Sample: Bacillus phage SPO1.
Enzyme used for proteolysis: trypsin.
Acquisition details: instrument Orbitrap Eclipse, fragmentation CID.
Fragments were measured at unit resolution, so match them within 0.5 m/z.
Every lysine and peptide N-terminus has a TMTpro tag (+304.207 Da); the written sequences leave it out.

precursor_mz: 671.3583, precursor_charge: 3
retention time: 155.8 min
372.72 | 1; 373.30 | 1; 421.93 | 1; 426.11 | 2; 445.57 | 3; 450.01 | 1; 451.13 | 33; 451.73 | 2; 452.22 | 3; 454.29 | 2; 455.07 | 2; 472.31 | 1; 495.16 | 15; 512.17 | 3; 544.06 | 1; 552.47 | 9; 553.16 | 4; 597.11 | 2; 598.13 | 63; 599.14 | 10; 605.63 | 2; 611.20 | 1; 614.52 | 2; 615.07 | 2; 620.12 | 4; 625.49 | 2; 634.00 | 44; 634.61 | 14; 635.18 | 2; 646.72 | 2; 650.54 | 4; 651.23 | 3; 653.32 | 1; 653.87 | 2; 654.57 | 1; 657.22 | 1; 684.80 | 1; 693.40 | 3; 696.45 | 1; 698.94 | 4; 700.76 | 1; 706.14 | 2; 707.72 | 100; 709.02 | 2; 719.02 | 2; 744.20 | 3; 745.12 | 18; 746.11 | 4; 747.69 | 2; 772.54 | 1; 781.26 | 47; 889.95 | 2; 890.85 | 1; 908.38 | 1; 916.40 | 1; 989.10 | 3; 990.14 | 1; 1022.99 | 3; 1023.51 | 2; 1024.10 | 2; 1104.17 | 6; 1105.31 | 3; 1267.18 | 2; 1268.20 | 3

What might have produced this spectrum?
1) EGEVNGVDYFFK: high

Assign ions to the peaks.
- y1, 451.13
- b7++, 495.16
- y5++, 512.17
- b8++ or y6-H2O++, 552.47
- y2, 598.13
- y2 M+1, 599.14
- b3, 620.12
- b9++, 634.00
- b10++, 707.72
- y3, 745.12
- y3 M+1, 746.11
- b11++, 781.26
- b7, 989.10
- b7 M+1, 990.14
- b8, 1104.17
- b8 M+1, 1105.31

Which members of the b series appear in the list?
b3, b7, b8, b9, b10 and b11.

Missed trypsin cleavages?
No.

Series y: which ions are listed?
y1, y2, y3 and y5.